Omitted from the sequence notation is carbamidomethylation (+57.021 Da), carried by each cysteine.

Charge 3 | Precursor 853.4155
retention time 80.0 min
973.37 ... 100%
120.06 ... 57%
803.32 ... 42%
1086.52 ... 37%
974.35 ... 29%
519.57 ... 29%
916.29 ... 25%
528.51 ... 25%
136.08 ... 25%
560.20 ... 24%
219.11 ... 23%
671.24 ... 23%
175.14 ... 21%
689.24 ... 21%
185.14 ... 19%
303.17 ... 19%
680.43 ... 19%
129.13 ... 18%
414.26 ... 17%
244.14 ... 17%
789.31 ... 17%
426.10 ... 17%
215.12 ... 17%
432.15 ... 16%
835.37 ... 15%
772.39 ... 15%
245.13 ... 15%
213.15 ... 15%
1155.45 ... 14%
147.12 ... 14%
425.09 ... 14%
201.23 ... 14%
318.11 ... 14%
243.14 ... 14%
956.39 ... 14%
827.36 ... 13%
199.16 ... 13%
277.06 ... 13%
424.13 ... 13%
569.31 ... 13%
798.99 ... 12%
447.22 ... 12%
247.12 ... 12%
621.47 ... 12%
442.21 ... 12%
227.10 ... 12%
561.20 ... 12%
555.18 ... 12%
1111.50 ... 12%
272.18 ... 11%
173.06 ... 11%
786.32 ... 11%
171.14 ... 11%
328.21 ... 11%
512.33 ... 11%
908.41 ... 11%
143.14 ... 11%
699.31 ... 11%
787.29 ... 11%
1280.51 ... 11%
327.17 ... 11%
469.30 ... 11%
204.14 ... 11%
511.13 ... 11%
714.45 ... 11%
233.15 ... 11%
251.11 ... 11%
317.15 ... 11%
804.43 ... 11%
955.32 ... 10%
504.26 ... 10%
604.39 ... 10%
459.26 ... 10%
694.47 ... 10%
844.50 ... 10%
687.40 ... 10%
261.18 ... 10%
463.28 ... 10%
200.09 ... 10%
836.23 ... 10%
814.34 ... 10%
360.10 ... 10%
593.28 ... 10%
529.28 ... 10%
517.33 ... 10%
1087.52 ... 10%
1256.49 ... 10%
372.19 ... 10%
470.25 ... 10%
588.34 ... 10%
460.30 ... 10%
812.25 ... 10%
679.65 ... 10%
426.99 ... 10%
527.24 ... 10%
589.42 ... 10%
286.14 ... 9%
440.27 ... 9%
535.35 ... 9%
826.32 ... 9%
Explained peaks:
  120.06 Imm-F
  147.12 b2++
  175.14 y1
  219.11 b4++
  303.17 y2
  432.15 y3
  560.20 y4
  561.20 y4 isotope
  680.43 b12++
  689.24 y5
  699.31 b6
  803.32 y6
  804.43 y6 isotope
  827.36 b7
  916.29 y7
  955.32 b8
  956.39 y8-NH3
  973.37 y8
  974.35 y8 isotope
  1086.52 y9
  1087.52 y9 isotope
  1155.45 b10
  1256.49 y11
First choice: (ac)-IHSGDM(ox)QQTVFGILGINEQEQR (confidence 75%)
Neutral mass: 2557.225 Da

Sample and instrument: Protein cleavage by trypsin. MS used: Orbitrap Fusion Lumos. Fragment m/z values are accurate only to about 0.5.